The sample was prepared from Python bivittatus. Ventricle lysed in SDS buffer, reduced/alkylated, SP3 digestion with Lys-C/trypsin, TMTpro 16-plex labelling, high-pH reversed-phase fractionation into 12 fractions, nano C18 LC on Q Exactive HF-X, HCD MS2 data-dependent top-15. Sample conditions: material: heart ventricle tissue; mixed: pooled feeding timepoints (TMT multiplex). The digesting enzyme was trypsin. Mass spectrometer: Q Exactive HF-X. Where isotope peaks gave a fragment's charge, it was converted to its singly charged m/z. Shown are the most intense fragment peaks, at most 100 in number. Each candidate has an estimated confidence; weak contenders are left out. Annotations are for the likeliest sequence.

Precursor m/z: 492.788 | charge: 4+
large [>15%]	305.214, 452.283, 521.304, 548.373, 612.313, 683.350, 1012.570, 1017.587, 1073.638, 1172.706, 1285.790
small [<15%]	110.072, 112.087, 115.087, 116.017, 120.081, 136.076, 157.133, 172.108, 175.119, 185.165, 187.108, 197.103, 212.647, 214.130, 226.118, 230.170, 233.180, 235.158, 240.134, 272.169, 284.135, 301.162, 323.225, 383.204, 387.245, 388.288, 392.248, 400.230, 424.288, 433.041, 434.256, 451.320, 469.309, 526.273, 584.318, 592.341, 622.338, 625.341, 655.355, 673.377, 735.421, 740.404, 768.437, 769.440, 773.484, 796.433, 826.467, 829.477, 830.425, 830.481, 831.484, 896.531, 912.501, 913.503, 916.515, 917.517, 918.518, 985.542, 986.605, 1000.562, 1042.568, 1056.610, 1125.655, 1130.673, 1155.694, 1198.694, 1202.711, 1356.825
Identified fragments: 112.087: imm(R-NH3), 120.081: imm(F), 187.108: int. VS, 214.130: int. GR, 226.118: int. PQ, 301.162: int. SGR, 305.214: cleaved tag, 387.245: y4²⁺, 400.230: int. VSGR, 424.288: a1, 451.320: y1, 452.283: b1, 548.373: y2, 584.318: a2, 612.313: b2, 655.355: a3, 683.350: b3, 768.437: a4, 773.484: y4, 796.433: b4, 986.605: y6, 1056.610: y7-NH3, 1073.638: y7, 1172.706: y8, 1285.790: y9, 1356.825: y10
Candidates, best first:
#1 [TMTpro]-FC[Carbamidomethyl]AIVSGRPQPK[TMTpro] (prob. 99%)
Modifications: a TMTpro tag on the N-terminus, carbamidomethylation on C2 and a TMTpro tag on K12 | Calculated mass: 1967.1272 Da | Explained intensity: 62% | Bonds covered: 9 of 11 | Species: Python bivittatus | Order taken from the database: G7-R8, P9-Q10